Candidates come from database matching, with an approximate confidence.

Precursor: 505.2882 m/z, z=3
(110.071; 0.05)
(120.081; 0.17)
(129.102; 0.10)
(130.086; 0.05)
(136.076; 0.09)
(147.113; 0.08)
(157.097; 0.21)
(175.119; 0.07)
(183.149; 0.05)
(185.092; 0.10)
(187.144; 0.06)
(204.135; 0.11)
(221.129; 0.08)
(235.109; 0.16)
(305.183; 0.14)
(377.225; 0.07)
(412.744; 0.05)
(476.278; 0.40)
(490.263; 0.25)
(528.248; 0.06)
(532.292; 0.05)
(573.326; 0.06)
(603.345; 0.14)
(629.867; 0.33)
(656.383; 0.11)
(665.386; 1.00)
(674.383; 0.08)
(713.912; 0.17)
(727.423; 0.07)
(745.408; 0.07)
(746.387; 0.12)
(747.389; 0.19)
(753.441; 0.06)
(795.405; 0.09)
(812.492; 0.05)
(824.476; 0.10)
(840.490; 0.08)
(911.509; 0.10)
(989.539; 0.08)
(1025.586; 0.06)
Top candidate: SPALRPFAALGQTGK
Assignment confidence: 0.99
Modified residues: none | Molecular formula: C68H112N20O19 | Monoisotopic mass: 1512.8413 Da | Mass error: +1.0 ppm | Explained intensity: 67% | Cleavages seen: 11 of 14 | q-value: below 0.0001 | Protein: Uncharacterized protein (TGME49_244460, S8GPR1) | Location: 637-651 | Taxon: Toxoplasma gondii | Observed mass: 1512.843 Da
Interpreted peaks:
(110.071; 0.05) unknown
(120.081; 0.17) imm. F
(129.102; 0.10) y1-H2O
(130.086; 0.05) y1-NH3
(136.076; 0.09) unknown
(147.113; 0.08) y1
(157.097; 0.21) a2
(175.119; 0.07) unknown
(183.149; 0.05) unknown
(185.092; 0.10) b2
(187.144; 0.06) unknown
(204.135; 0.11) y2
(221.129; 0.08) unknown
(235.109; 0.16) unknown
(305.183; 0.14) y3
(377.225; 0.07) unknown
(412.744; 0.05) unknown
(476.278; 0.40) y14³⁺
(490.263; 0.25) y5
(528.248; 0.06) unknown
(532.292; 0.05) unknown
(573.326; 0.06) y11²⁺
(603.345; 0.14) y6
(629.867; 0.33) y12²⁺
(656.383; 0.11) unknown
(665.386; 1.00) y13²⁺
(674.383; 0.08) y7
(713.912; 0.17) y14²⁺
(727.423; 0.07) unknown
(745.408; 0.07) unknown
(746.387; 0.12) unknown
(747.389; 0.19) unknown
(753.441; 0.06) unknown
(795.405; 0.09) unknown
(812.492; 0.05) unknown
(824.476; 0.10) unknown
(840.490; 0.08) unknown
(911.509; 0.10) b9
(989.539; 0.08) y10
(1025.586; 0.06) unknown

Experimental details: The sample analysed here came from Toxoplasma gondii ME49. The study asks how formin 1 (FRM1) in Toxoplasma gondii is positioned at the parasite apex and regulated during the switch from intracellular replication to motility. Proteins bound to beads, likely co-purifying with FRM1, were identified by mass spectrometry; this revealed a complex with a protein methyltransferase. Experimental condition: strain: ME49; extract: in-gel tryptic digest. Peptides were produced with trypsin as the protease. These spectra were measured on Orbitrap Eclipse.